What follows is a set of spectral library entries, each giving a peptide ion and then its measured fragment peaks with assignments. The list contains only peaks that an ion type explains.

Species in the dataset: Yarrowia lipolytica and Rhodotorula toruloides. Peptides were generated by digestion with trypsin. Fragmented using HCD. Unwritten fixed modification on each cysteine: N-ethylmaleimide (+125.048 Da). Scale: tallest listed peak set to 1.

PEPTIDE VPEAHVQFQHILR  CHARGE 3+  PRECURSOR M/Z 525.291
110.070|0.268 H immonium
120.080|0.064 F immonium
169.132|0.148 a2+
175.118|0.193 y1+
197.127|0.111 b2+
269.676|0.099 y4++
288.202|0.169 y2+
298.139|0.122 internal PEA
308.170|0.076 internal AHV
338.145|0.131 internal EAH
401.286|0.227 y3+
413.192|0.069 internal FQH
435.197|0.191 internal PEAH
437.214|0.058 internal EAHV
462.760|0.109 y7-NH3++
492.269|1.000 y12+++
506.271|0.086 a5+
519.620|0.059 prec-NH3+++
520.802|0.108 y8++
534.266|0.194 b5+
538.345|0.440 y4+
589.332|0.252 y9++
624.851|0.303 y10++
662.324|0.090 internal PEAHVQ
666.404|0.177 y5+
680.365|0.075 y11-H2O++
689.372|0.259 y11++
729.391|0.068 y12-NH3++
729.887|0.115 y12-NH3++ M+1
737.899|0.472 y12++
813.471|0.274 y6+
924.508|0.055 y7-NH3+
941.529|0.415 y7+
942.532|0.471 y7+ M+1
1040.597|0.232 y8+
Estimated confidence: very high

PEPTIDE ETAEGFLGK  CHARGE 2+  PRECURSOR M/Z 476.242
120.081|0.034 F immonium
129.102|0.133 y1-H2O+
130.086|0.055 y1-NH3+
145.097|0.050 internal TA-CO
147.113|0.108 y1+
155.082|0.090 internal TA-H2O
173.092|0.126 internal TA
186.124|0.067 y2-H2O+
187.107|0.021 y2-NH3+
201.087|0.281 internal AE
203.103|0.126 a2+
204.135|0.615 y2+
205.098|0.034 internal GF
213.087|0.188 b2-H2O+
231.098|0.077 b2+
258.109|0.138 internal AEG
284.125|0.076 b3-H2O+
302.136|0.025 b3+
317.220|0.346 y3+
318.181|0.025 internal GFL
334.140|0.046 internal EGF
352.194|0.067 y7-H2O++
361.199|0.094 y7++
402.716|0.027 y8-H2O++
405.178|0.037 internal AEGF
411.725|0.024 y8++
413.168|0.078 b4-H2O+
464.289|0.120 y4+
470.190|0.163 b5-H2O+
521.311|1.000 y5+
617.259|0.037 b6-H2O+
632.343|0.238 y6-H2O+
650.354|0.544 y6+
703.380|0.048 y7-H2O+
721.391|0.664 y7+
822.439|0.079 y8+
Estimated confidence: very high

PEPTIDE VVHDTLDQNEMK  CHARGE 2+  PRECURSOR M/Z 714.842
110.070|0.145 H immonium
129.102|0.028 y1-H2O+
130.085|0.033 y1-NH3+
147.112|0.068 y1+
171.148|0.093 a2+
237.133|0.051 internal VH
244.092|0.033 internal DQ
253.092|0.110 internal HD
278.153|0.088 y2+
336.202|0.149 b3+
451.229|0.055 b4+
521.242|0.041 y4+
552.285|0.040 b5+
576.267|0.036 b10++
606.769|0.105 y10-H2O++
607.262|0.039 y10-NH3++
615.774|1.000 y10++
649.293|0.083 y5+
665.312|0.117 y11++
705.839|0.074 prec-H2O++
764.326|0.074 y6+
780.386|0.057 b7+
877.402|0.052 y7+
908.439|0.036 b8+
978.456|0.188 y8+
1022.481|0.030 b9+
1093.481|0.350 y9+
1151.538|0.069 b10+
1230.541|0.146 y10+
1282.571|0.035 b11+
Estimated confidence: very high